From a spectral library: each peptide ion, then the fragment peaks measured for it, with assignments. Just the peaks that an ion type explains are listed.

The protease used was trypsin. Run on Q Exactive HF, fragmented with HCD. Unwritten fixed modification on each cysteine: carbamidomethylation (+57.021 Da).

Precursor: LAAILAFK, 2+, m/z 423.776
[120.081, 0.34] "imm(F)"
[129.102, 0.20] "y(1)-H2O"
[130.086, 0.10] "y(1)-NH3"
[147.113, 0.29] "y(1)"
[157.134, 1.00] "a(2)"
[185.129, 0.90] "b(2)"
[227.174, 0.05] "internal-IL"
[256.166, 0.31] "b(3)"
[276.172, 0.05] "y(2)-H2O"
[294.181, 0.44] "y(2)"
[298.213, 0.37] "internal-AIL"
[341.257, 0.06] "a(4)"
[365.217, 0.41] "y(3)"
[369.250, 0.29] "b(4)"
[478.301, 0.33] "y(4)"
[591.384, 0.16] "y(5)"
[662.423, 0.53] "y(6)"
[733.462, 0.44] "y(7)"
ID confidence: 99%

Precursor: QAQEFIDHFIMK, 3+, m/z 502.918
[101.071, 0.39] "a(1)"
[102.056, 0.13] "imm(E)"
[104.053, 0.24] "imm(M)"
[110.072, 0.50] "imm(H)"
[120.081, 1.00] "imm(F)"
[129.102, 0.52] "y(1)-H2O"
[130.087, 0.47] "y(1)-NH3"
[147.113, 0.60] "y(1)"
[172.108, 0.09] "a(2)"
[182.093, 0.13] "b(2)-H2O"
[183.077, 0.45] "b(2)-NH3"
[200.103, 0.21] "b(2)"
[201.124, 0.22] "internal-ID-CO"
[229.118, 0.07] "internal-ID"
[230.115, 0.06] "internal-QE-CO"
[233.166, 0.24] "internal-FI-CO"
[249.125, 0.06] "internal-EF-CO"
[253.093, 0.19] "internal-DH"
[258.108, 0.08] "internal-QE"
[259.110, 0.09] "internal-EF-H2O"
[261.159, 0.11] "internal-FI"
[277.118, 0.07] "internal-EF"
[278.153, 0.33] "y(2)"
[285.134, 0.08] "internal-HF"
[310.154, 0.08] "b(3)-H2O"
[311.135, 0.18] "b(3)-NH3"
[338.187, 0.08] "y(5)++"
[391.240, 0.08] "y(3)"
[395.699, 0.07] "y(6)++"
[400.160, 0.15] "internal-DHF"
[439.195, 0.16] "b(4)-H2O"
[452.244, 0.07] "y(7)++"
[476.220, 0.29] "b(8)-H2O++"
[496.912, 0.10] "parent-H2O+++"
[497.247, 0.20] "parent-NH3+++"
[513.248, 0.20] "internal-FIDH"
[538.300, 0.15] "y(4)"
[549.753, 0.14] "b(9)-H2O++"
[581.791, 0.08] "y(9)-NH3++"
[586.260, 0.15] "b(5)-H2O"
[645.816, 0.09] "y(10)-NH3++"
[675.365, 0.11] "y(5)"
[790.396, 0.22] "y(6)"
[814.366, 0.20] "b(7)-H2O"
[903.479, 0.08] "y(7)"
[951.426, 0.07] "b(8)-H2O"
ID confidence: 99%